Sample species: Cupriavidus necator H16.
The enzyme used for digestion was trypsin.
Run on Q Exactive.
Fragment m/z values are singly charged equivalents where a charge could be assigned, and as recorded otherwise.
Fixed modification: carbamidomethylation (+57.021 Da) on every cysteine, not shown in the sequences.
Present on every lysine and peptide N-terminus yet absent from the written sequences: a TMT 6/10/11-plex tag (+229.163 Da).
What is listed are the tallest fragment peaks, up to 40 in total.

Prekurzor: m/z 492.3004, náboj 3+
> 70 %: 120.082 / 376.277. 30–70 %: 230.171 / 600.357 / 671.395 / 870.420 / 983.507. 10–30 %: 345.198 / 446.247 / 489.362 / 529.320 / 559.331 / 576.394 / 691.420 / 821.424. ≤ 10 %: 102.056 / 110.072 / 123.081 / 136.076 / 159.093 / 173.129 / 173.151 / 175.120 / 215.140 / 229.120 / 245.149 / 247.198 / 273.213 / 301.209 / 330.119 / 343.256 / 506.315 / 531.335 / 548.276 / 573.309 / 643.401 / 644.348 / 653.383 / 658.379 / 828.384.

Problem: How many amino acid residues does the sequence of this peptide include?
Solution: The peptide is 10 residues long.

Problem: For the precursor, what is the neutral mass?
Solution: The neutral mass is 1473.879 Da, from (m/z − 1.00728) × 3.

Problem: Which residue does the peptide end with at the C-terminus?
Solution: That is lysine (K).

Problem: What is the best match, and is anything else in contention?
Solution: ALN[+0.9840]AALDSIK
Confidence: 98%

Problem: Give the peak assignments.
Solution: whole tag (230.171) | a1 (273.213) | b1 (301.209) | y1 (376.277) | y2 (489.362) | b3 (529.320) | y3 (576.394) | b4 (600.357) | a5 (643.401) | b5-H2O (653.383) | b5 (671.395) | y4 (691.420)

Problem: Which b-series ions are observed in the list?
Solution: b1, b3, b4 and b5.

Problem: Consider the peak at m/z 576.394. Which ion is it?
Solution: The peak at m/z 576.394 is y3: the last 3 residues (SIK), charge 1+.

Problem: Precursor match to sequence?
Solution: The calculated m/z equals 492.3009; accordingly, the error equals -1.0 ppm.